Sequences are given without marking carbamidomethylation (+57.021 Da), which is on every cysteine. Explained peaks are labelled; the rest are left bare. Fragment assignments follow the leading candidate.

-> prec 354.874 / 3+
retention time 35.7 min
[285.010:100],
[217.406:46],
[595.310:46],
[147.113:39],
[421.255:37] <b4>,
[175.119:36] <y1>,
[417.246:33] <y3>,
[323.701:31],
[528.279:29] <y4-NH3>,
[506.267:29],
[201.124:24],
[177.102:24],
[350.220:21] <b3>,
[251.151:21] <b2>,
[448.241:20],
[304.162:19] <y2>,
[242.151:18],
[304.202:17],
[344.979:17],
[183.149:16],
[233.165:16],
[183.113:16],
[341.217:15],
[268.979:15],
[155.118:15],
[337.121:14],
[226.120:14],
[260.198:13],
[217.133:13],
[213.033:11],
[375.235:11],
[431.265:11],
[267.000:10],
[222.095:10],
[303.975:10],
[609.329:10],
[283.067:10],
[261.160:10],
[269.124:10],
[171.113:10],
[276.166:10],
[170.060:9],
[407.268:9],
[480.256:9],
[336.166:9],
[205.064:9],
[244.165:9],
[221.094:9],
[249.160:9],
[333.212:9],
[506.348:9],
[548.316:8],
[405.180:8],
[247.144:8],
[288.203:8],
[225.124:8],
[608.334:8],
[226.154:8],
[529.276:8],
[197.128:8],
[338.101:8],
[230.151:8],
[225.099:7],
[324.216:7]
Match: LHVAPQLER, 0.98
Elemental formula: C47H79N15O13; Calculated monoisotopic mass: 1061.5982 Da; Matched intensity: 18%; Bond coverage: 6 of 8; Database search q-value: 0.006; Protein: Polynucleotide kinase 3'-phosphatase (PNKP, A0AAA9TS03); Position in protein: 492-500; Species: Bos taurus; Stretches of unproven order: L1-H2, P5-Q6

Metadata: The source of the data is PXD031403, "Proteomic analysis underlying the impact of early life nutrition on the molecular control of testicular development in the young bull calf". Organism(s): Bos taurus. Experimental condition: material: testes parenchyma. Protease for the digest: trypsin. Note that the data were acquired on Q Exactive with HCD fragmentation.